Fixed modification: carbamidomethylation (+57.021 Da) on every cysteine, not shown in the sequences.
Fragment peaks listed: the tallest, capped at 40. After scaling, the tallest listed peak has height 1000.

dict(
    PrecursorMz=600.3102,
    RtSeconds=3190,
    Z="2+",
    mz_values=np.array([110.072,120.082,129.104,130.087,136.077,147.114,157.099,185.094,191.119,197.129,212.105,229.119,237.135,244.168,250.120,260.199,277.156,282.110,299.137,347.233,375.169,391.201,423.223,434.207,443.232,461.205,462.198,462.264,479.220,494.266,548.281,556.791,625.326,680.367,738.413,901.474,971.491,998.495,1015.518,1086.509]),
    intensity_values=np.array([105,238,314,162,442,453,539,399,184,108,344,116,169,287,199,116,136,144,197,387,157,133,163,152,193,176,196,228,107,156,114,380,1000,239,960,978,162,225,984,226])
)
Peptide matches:
- SPNYLYDSIK, 90%
Mods: none; Formula: C55H82N12O18; Monoisotopic mass: 1198.5870 Da; Precursor mass error: +15.7 ppm; Matched intensity: 77%; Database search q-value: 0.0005; Observed mass: 1198.606 Da
Matched peaks:
129.104	y1-H2O
130.087	y1-NH3
136.077	Y immonium
147.114	y1
157.099	a2
185.094	b2
212.105	internal PN
260.199	y2
277.156	internal YL
282.110	b3-NH3
299.137	b3
347.233	y3
375.169	internal PNY
391.201	internal NYL
434.207	a4
462.198	b4
462.264	y4
479.220	internal LYDS
548.281	y9-NH3 2+
556.791	y9 2+
625.326	y5
738.413	y6
901.474	y7
998.495	y8-NH3
1015.518	y8

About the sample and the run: Peptides were generated by digestion with trypsin. The spectra come from Orbitrap Fusion Lumos, and fragmentation was by HCD.